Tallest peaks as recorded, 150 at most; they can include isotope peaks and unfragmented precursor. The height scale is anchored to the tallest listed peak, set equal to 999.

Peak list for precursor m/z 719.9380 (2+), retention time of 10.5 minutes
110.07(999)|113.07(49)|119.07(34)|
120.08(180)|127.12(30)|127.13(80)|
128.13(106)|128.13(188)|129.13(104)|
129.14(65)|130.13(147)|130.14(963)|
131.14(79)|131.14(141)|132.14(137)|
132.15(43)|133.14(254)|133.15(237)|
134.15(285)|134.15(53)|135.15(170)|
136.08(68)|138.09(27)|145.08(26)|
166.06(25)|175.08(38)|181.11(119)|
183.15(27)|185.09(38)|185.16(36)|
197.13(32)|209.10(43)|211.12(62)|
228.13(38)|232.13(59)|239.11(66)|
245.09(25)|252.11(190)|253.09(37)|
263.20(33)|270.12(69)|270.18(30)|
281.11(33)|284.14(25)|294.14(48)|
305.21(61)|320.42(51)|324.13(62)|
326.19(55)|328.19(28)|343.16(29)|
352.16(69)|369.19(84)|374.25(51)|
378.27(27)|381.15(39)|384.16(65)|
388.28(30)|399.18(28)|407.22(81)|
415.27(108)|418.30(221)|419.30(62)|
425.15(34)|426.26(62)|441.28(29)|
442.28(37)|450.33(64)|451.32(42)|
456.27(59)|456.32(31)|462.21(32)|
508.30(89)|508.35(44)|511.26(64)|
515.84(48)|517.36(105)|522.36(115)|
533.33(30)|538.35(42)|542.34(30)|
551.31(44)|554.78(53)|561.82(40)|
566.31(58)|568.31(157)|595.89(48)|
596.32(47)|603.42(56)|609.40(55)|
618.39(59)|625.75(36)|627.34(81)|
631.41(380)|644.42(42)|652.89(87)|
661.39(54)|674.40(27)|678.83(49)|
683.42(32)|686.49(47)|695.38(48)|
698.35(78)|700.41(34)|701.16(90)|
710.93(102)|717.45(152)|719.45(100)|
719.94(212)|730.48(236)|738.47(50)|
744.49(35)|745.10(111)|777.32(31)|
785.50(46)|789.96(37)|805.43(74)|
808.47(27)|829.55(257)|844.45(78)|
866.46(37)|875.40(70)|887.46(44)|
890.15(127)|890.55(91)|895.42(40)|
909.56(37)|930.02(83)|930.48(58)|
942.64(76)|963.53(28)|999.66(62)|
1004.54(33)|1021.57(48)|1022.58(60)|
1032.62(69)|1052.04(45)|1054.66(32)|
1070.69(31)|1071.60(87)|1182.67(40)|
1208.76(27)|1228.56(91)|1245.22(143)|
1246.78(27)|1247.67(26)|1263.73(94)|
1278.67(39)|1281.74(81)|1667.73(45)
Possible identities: {"[TMTpro]-LVNVVLGAHNV": "99%"}
PTMs: a TMTpro tag on the N-terminus
Error: -1.0 ppm
Matched intensity: 51%
Cleavages seen: 10 of 10
Precursor neutral mass: 1437.861 Da
Order taken from the database: none
Peaks accounted for:
  110.07 H immonium
  127.12 tag reporter
  127.13 tag reporter
  128.13 tag reporter
  128.13 tag reporter
  129.13 tag reporter
  129.14 tag reporter
  130.13 tag reporter
  130.14 tag reporter
  131.14 tag reporter
  131.14 tag reporter
  132.14 tag reporter
  132.15 tag reporter
  133.14 tag reporter
  133.15 tag reporter
  134.15 tag reporter
  134.15 tag reporter
  135.15 tag reporter
  232.13 y2+
  270.18 int(VLG)
  352.16 y3-NH3+
  369.19 y3+
  418.30 b1+
  419.30 b1+ isotope
  517.36 b2+
  603.42 a3+
  631.41 b3+
  652.89 b10-NH3++
  661.39 b10++
  710.93 precursor-H2O++
  719.94 precursor++
  730.48 b4+
  808.47 y8+
  829.55 b5+
  942.64 b6+
  999.66 b7+
  1004.54 y10-NH3+
  1021.57 y10+
  1022.58 y10+ isotope
  1070.69 b8+

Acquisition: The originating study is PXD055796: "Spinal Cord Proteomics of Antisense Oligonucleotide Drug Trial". Species: Homo sapiens. Sample conditions: run type: fraction series; material: spinal cord tissue; extract: high-pH reversed-phase peptide fraction; fraction: 25. The proteins underwent trypsin digestion. Note that the data were acquired on Orbitrap Astral with HCD fragmentation.